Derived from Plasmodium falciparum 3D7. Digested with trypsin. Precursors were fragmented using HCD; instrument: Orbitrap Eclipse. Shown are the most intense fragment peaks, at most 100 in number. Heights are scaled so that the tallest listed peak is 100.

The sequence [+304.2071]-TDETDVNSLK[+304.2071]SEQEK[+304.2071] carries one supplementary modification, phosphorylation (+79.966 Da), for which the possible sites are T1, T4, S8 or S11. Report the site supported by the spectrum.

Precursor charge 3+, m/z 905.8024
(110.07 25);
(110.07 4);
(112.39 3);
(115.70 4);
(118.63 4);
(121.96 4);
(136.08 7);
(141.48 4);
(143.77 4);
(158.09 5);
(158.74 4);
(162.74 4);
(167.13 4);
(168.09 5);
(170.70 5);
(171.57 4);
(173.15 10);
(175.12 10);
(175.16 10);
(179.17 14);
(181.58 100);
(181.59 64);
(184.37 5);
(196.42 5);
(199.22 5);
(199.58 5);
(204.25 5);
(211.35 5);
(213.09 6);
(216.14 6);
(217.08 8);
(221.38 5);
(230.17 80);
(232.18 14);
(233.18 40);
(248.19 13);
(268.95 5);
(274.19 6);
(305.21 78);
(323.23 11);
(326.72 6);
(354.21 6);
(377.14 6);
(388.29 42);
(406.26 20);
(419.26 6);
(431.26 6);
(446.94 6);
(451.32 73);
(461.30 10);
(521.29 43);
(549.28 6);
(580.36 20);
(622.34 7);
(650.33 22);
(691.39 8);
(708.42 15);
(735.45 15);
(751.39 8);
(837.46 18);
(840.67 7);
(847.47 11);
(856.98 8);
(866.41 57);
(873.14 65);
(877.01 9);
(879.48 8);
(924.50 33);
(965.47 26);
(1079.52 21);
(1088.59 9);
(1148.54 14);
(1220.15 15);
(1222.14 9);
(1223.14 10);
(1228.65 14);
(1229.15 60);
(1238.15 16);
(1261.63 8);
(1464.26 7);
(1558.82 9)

The modification sits at S8, so the peptide is [+304.2071]-TDETDVNS[+79.9663]LK[+304.2071]SEQEK[+304.2071]. Supporting ion data: y7^2 at 735.45 and y5 at 924.50. Fit: S8, not S11. The site that agrees with b5 at 866.41, b6 at 965.47 and b7 at 1079.52 is S8 and not T4. When tested against b2 at 521.29, b5 at 866.41 and b6 at 965.47, the placement at S8 holds and the placement at T1 does not.

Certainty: 0.99
What each peak is:
  451.32 y1
  580.36 y2
  708.42 y3
  837.46 y4
  924.50 y5
  735.45 y7^2
  406.26 b1
  521.29 b2
  650.33 b3
  751.39 b4
  866.41 b5
  965.47 b6
  1079.52 b7
  691.39 y3-NH3
  1148.54 b8-H3PO4
  1261.63 b9-H3PO4
  847.47 b10-H3PO4^2
  622.34 a3
  873.14 precursor-H3PO4^3
  305.21 cleaved tag